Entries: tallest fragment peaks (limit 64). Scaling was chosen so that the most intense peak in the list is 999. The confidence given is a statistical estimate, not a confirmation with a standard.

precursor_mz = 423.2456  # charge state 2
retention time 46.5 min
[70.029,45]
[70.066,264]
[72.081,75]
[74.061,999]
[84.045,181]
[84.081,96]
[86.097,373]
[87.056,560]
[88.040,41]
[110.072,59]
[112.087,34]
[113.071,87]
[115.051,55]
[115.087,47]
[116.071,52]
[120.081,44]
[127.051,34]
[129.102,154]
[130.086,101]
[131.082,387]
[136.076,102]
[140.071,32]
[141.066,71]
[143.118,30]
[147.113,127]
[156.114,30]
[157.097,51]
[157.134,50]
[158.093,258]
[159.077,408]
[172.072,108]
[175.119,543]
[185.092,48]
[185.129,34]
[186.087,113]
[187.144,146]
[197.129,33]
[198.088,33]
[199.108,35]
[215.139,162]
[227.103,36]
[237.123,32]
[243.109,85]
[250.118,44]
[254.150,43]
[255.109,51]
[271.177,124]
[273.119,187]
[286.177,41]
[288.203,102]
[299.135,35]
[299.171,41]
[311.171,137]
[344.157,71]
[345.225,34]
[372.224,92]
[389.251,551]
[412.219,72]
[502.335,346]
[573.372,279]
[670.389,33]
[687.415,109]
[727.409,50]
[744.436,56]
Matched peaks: 175.119: y1 +R, 288.203: y2 +L, 389.251: y3 +T, 502.335: y4 +I, 573.372: y5 +A, 687.415: y6 +N, 744.436: y7 +G, 159.077: b2 +TG, 273.119: b3 +N, 344.157: b4 +A, 158.093: y1-NH3, 271.177: y2-NH3, 372.224: y3-NH3, 670.389: y6-NH3, 727.409: y7-NH3, 141.066: b2-H2O, 255.109: b3-H2O, 74.061: a1, 131.082: a2, 157.134: int. AI-CO, 172.072: int. GN, 185.129: int. AI, 186.087: int. NA, 187.144: int. IT-CO, 197.129: int. IT-H2O, 215.139: int. IT, 243.109: int. GNA, 286.177: int. AIT, 299.171: int. NAI, 86.097: imm L/I, 87.056: imm N, 112.087: imm R-NH3
Candidates: {"TGNAITLR": "99%"}
Chemical formula: C35H64N12O12
Calculated monoisotopic mass: 844.4767 Da
Precursor mass error: -0.0 ppm
Share of listed intensity explained: 74%
Protein: Arginine--tRNA ligase (argS, Q932F6)
Organism: Staphylococcus aureus
Observed mass: 844.477 Da
Order not fixed by the main ion series: none

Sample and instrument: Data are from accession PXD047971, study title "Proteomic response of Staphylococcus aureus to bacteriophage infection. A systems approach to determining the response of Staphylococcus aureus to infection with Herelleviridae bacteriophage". The biological source of the sample is Staphylococcus aureus. Cells were lysed with lysostaphin and deoxycholate, reduced with TCEP, alkylated with chloroacetamide, precipitated with chloroform-methanol, digested with trypsin and desalted on C18. Analysis was by nanoLC reversed-phase C18 on a Q Exactive HF-X with nano-ESI. Sample details: strain: SA191REV (sequence type 239); material: cells; medium: LB. Protease used: trypsin.